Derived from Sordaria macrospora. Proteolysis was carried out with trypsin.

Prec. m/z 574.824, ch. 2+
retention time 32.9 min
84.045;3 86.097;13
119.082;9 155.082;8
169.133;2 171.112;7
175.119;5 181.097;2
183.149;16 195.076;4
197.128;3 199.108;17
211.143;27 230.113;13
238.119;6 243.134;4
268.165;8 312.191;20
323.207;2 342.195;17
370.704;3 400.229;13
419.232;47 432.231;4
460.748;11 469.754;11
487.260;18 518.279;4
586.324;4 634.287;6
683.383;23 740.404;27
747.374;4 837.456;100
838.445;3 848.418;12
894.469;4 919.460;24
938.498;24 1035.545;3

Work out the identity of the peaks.
86.097 L/I immonium, 155.082 int(PG), 169.133 int(PV-28), 171.112 int(PT-28), 175.119 y1, 181.097 int(PT-18), 183.149 a2, 197.128 int(PV), 199.108 int(PT), 211.143 b2, 312.191 b3, 342.195 y7(2+), 370.704 y8(2+), 400.229 y4, 419.232 y9(2+), 460.748 y10-18(2+), 469.754 y10(2+), 487.260 y5, 518.279 y11(2+), 586.324 y6, 683.383 y7, 740.404 y8, 837.456 y9, 938.498 y10, 1035.545 y11

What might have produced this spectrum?
1. LPTPGPVSPAGR (confident)

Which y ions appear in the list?
y1, y4, y5, y6, y7, y8, y9, y10 and y11.

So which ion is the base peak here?
The ion y9 accounts for m/z 837.456: the last 9 residues (PGPVSPAGR), charge 1+.

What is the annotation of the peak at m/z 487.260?
The peak at m/z 487.260 is the ion y5, which here means the last 5 residues (SPAGR), charge 1+.